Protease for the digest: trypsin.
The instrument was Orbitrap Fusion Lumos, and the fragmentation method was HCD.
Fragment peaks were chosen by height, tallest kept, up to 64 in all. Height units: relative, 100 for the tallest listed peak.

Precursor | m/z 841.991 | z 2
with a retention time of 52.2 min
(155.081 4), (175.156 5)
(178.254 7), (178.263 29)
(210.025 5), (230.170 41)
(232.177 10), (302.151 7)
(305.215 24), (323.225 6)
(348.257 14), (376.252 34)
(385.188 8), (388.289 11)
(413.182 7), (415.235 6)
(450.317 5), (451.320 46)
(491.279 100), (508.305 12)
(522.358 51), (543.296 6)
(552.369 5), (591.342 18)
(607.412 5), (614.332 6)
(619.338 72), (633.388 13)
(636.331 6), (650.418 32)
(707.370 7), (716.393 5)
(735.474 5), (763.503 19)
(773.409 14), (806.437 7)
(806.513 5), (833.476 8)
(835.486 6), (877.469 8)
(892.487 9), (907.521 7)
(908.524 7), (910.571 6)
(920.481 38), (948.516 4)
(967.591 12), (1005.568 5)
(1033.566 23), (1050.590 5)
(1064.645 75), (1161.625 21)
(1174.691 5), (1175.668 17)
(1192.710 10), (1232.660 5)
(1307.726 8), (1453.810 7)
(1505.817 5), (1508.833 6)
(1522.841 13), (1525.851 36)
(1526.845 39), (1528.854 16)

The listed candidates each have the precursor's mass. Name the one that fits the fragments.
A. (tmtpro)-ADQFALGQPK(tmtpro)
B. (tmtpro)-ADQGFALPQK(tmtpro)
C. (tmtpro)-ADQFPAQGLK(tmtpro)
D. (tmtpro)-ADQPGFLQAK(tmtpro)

(tmtpro)-ADQPGFLQAK(tmtpro), choice D.

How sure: almost certain, 99%
Fragment ions: {"155.081": "int(PG)", "302.151": "int(PGF)", "305.215": "cleaved tag", "348.257": "a_1", "376.252": "b_1", "415.235": "int(PGFL)", "451.320": "y_1", "491.279": "b_2", "522.358": "y_2", "543.296": "int(PGFLQ)", "591.342": "a_3", "614.332": "int(PGFLQA)", "619.338": "b_3", "633.388": "y_3-NH3", "650.418": "y_3", "716.393": "b_4", "763.503": "y_4", "773.409": "b_5", "833.476": "prec-NH3^2", "892.487": "a_6", "910.571": "y_5", "920.481": "b_6", "967.591": "y_6", "1005.568": "a_7", "1033.566": "b_7", "1064.645": "y_7", "1161.625": "b_8", "1175.668": "y_8-NH3", "1192.710": "y_8", "1232.660": "b_9", "1307.726": "y_9"}